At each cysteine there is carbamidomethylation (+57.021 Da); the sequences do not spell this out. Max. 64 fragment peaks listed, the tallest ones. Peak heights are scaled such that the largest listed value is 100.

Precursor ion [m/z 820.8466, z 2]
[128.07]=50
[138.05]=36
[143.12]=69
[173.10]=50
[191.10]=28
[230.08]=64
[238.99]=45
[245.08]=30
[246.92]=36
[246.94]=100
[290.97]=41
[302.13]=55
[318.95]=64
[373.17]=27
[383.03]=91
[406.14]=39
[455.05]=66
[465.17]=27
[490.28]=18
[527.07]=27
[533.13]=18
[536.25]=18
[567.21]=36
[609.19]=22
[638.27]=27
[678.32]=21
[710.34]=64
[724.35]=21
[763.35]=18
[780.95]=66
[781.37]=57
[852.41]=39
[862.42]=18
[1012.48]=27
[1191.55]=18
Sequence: GLNDDNCAAGYDEVK
Certainty: about even
Neutral mass: 1639.679 Da
Assignments: 143.12: a2; 710.34: y6; 763.35: y7-18; 781.37: y7; 852.41: y8

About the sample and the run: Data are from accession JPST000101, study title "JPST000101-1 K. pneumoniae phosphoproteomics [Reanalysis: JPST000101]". Sample source (organism): Klebsiella pneumoniae. Experimental condition: extract: phosphopeptide enrichment. The protease here was trypsin. Spectra from TripleTOF 5600.